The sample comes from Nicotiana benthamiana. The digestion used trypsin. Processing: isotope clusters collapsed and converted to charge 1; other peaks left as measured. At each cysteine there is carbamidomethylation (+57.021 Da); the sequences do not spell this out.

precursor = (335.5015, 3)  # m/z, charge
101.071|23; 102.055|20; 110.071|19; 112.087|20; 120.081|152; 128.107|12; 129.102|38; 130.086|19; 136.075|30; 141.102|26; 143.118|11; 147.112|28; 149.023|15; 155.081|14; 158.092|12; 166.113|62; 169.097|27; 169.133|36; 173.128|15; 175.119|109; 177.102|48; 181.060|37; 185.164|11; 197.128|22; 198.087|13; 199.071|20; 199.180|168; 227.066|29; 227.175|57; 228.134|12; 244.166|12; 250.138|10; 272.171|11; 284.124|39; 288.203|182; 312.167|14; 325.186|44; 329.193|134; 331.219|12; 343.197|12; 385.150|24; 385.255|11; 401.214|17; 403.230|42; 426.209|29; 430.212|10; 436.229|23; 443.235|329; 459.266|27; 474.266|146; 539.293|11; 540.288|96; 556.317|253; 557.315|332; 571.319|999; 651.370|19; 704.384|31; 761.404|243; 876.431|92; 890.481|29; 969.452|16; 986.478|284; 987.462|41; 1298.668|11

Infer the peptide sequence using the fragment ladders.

The precursor appears at m/z 335.5015 with charge 3+; its neutral mass is 1003.483 Da.

Stepping through the y ions from the C-terminus, beginning from water plus a proton (19.018):
y1 175.119: +156.101 = R
y2 331.219: +156.100 = R
y4 557.315: +226.096 = possibly E + P (order not shown)
y5 704.384: +147.069 = F
y6 761.404: +57.020 = G
y7 876.431: +115.027 = D
Gap from the last y ion to MH+: 128.06 = Q

These singly charged ions give only part of the sequence: QDGF[226.096 Da]RR.

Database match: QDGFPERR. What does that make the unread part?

Gap 226.096 -> PE (226.095)
Calculated mass 1003.484 Da; observed 1003.483 Da.

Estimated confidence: 0.99
Assignments: {"101.071": "a1", "102.055": "imm E", "112.087": "imm R-NH3", "120.081": "imm F", "158.092": "y1-NH3", "166.113": "y2 2+", "175.119": "y1", "227.066": "b2-NH3", "331.219": "y2", "443.235": "y3-NH3", "540.288": "y4-NH3", "557.315": "y4", "704.384": "y5", "761.404": "y6", "876.431": "y7"}